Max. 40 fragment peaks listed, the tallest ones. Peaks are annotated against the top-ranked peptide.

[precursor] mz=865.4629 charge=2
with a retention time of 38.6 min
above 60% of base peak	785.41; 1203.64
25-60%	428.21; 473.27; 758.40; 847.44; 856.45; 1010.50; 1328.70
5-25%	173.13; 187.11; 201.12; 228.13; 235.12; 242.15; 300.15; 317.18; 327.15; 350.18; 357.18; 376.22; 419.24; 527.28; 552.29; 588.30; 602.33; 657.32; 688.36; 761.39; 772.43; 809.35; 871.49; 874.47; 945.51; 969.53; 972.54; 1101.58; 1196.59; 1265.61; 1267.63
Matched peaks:
mz,ion
1203.64,y11
785.41,y7
856.45,y8
428.21,b4
945.51,b9
602.33,y11++
527.28,b5
235.12,int(PH)
969.53,y9
242.15,int(IQ)
228.13,int(QV)
357.18,int(DIQ)
419.24,int(PHIA)
300.15,b3
874.47,b8
376.22,y3
761.39,b7
688.36,y6
772.43,y14++
Peptide candidates:
1. ADIQVPHIAPPSQTQK [firm]
Mods: none; Calculated monoisotopic mass: 1728.9159 Da; Mass error: -2.7 ppm; Bond coverage: 9 of 15

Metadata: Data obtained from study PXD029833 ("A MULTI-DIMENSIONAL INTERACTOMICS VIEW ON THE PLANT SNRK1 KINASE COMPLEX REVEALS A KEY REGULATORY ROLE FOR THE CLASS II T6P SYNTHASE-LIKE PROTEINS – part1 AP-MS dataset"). Sample organism: Arabidopsis thaliana. Protein digestion was performed with trypsin.